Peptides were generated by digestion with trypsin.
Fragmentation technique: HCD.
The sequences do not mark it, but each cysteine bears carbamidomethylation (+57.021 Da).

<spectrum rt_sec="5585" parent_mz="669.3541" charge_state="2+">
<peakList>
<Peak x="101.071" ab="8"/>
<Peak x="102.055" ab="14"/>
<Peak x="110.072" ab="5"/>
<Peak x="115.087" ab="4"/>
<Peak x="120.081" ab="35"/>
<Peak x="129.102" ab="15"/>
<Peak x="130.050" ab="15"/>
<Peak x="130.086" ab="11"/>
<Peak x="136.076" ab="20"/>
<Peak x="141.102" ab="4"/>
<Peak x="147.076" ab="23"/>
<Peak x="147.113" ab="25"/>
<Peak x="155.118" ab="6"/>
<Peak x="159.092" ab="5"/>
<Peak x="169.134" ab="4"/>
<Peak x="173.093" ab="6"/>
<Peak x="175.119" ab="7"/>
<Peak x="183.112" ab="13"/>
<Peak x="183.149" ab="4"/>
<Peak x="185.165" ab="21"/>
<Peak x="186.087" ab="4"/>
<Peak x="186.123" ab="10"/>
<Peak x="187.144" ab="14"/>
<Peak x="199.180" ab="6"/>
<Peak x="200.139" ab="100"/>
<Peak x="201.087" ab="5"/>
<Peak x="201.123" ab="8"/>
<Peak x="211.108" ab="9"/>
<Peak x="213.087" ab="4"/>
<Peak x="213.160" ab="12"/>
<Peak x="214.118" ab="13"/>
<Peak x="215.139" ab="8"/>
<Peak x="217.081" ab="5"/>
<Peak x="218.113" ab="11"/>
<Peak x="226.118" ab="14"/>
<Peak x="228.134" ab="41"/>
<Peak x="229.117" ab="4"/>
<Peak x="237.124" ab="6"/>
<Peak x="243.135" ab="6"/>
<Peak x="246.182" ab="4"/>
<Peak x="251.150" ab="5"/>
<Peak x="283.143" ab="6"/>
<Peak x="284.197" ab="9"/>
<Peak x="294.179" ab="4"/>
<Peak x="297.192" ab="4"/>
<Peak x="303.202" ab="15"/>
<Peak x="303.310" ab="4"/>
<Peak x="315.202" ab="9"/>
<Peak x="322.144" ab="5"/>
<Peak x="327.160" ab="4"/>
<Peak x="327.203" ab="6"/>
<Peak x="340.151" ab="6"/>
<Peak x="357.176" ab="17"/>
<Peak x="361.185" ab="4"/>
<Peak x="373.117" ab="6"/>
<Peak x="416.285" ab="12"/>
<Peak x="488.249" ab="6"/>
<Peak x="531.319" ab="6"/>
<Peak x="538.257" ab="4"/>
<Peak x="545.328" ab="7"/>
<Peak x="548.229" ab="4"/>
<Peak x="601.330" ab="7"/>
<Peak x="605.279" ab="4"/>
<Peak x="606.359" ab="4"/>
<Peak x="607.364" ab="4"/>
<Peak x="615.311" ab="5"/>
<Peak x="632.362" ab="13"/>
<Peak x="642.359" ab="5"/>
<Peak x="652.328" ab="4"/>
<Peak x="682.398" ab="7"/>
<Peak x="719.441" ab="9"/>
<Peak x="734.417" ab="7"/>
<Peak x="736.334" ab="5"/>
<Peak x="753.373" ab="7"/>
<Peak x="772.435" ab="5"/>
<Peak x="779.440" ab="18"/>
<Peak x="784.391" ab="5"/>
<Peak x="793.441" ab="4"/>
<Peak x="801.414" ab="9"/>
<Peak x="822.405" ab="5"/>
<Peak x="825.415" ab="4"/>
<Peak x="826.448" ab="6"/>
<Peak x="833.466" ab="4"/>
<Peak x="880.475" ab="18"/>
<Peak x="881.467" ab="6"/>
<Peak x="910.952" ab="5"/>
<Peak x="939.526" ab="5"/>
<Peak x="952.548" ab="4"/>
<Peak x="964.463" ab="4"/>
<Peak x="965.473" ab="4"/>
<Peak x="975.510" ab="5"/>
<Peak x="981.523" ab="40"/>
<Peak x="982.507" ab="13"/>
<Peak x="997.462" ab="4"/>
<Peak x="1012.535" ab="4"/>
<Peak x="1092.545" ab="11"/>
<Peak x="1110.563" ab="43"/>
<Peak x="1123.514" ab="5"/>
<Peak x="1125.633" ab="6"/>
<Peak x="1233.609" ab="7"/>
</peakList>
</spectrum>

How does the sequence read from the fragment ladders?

The precursor, m/z 669.3541 with charge state 2+, has neutral mass 1336.694 Da.

The y series goes from the C-terminus, and its starting value is water plus a proton (19.018):
y1 147.113: +128.095 = K
y2 246.182: +99.069 = V
y3 303.202: +57.020 = G
y4 416.285: +113.083 = L/I
y5 545.328: +129.043 = E
y6 632.362: +87.034 = S
y8 880.475: +248.113 = possibly F + T (order not shown)
y9 981.523: +101.048 = T
y10 1110.563: +129.040 = E
From the final y ion to the whole peptide (MH+): 227.14 = possibly A + R, or L/I + N, or Q + V (order not shown)

b ladder from the N-terminus, baseline proton = 1.007:
b2 228.134: +227.127 = possibly A + R, or L/I + N, or Q + V (order not shown)
b3 357.176: +129.042 = E

These steps get as far as (227.127 Da)ET(248.113 Da)SELGVK, leaving the gaps open. L stands for leucine or isoleucine, which have the same mass.

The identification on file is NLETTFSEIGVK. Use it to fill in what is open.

227.127: NL, 227.127 by calculation
248.113: TF, 248.116 by calculation
Total: 1336.687 Da calculated, 1336.694 Da from the precursor.

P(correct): 0.99
Peak identities:
- imm E, 102.055
- imm F, 120.081
- y1-H2O, 129.102
- y1-NH3, 130.086
- y1, 147.113
- a2, 200.139
- b2-NH3, 211.108
- int(LE-CO), 215.139
- int(SE), 217.081
- b2, 228.134
- int(LE), 243.135
- y2, 246.182
- y3, 303.202
- b3-NH3, 340.151
- b3, 357.176
- y4, 416.285
- y5, 545.328
- y6, 632.362
- y8, 880.475
- y9, 981.523
- y10, 1110.563